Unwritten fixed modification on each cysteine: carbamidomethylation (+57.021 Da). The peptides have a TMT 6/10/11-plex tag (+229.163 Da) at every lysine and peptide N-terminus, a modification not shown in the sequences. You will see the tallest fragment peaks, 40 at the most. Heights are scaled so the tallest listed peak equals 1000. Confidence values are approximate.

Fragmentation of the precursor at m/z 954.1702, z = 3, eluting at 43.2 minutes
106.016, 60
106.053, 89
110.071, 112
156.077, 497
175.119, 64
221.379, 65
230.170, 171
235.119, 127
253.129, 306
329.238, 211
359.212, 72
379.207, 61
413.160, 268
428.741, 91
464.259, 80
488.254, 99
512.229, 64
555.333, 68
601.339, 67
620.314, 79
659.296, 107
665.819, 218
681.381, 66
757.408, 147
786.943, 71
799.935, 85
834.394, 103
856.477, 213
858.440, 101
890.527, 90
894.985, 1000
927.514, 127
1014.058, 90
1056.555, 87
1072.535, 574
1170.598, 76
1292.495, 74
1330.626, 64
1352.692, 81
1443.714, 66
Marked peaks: y1 +R 175.119 | y6 834.394 | y9^2 +GIK 681.381 | y14^2 894.985 | b1 +E 359.212 | b2 +E 488.254 | b3 +L 601.339 | b6 +GAE 858.440 | b8 +VD 1072.535 | b16^2 1014.058 | intact tag 230.170
Best hit: EELGAEVDPSSGVGIKPICAW(diox)R (0.35); or something else (0.65)
Precursor neutral mass: 2859.489 Da

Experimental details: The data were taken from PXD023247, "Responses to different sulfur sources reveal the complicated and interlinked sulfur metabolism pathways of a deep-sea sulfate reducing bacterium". Organism(s): Oceanidesulfovibrio marinus. Experimental condition: run type: fraction series; strain: CS1; material: cells. The digesting enzyme was trypsin. Tandem mass spectra were obtained on Q Exactive Plus by means of HCD fragmentation.